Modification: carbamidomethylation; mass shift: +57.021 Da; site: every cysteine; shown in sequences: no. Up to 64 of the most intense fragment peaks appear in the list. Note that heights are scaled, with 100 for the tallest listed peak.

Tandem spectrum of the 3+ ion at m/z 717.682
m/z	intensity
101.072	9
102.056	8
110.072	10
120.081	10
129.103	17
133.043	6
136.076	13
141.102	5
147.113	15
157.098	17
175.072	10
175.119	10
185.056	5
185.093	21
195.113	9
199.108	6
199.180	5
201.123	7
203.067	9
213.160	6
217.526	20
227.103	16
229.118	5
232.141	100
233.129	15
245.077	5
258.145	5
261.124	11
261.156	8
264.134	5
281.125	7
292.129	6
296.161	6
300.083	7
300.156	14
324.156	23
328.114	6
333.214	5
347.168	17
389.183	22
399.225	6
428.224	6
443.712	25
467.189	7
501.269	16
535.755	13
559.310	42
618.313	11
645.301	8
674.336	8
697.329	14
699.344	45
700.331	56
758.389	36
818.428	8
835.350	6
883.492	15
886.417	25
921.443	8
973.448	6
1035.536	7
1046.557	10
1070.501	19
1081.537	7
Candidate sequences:
1. K(gg)LECLPPEPSPDDPESVK 0.99
Molecular formula: C92H147N23O34S
Calculated monoisotopic mass: 2150.0201 Da
Bonds covered: 10 of 17
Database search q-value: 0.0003
Protein match: FAS-associated factor 2 (FAF2, Q96CS3)
Residues: 346-363
Order taken from the database: K1-C4, P7-E8, P11-D12, P14-E15, S16-V17
Fragment matches: 102.06 Imm-E, 129.10 y1-H2O, 133.04 Imm-C(cam), 147.11 y1, 324.16 internal PPE, 328.11 internal PDD, 333.21 y3, 428.22 b6(2+), 443.71 y8(2+), 535.76 y10(2+), 559.31 y5, 645.30 b4, 674.34 y6, 697.33 y13(2+), 758.39 b5, 886.42 y8, 973.45 y9, 1070.50 y10, 1081.54 b8
Probably co-isolated: PYQYPALTPEQK, charge 2, m/z 717.87; its peaks: 261.12 b2, 389.18 b3, 501.27 y4, 883.49 y8, 1046.56 y9

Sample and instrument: In terms of species, the sample is from Homo sapiens. Recorded for this sample: strain: U2OS; material: cells; treatment: MG132 (proteasome inhibitor); dose: 10 µM; time: 4 h; medium: DMEM with 10% fetal bovine serum; extract: diGly (K-ε-GG) antibody enrichment; fraction: pool P2. The proteins were cleaved with trypsin. MS instrument: Q Exactive | fragmentation: HCD.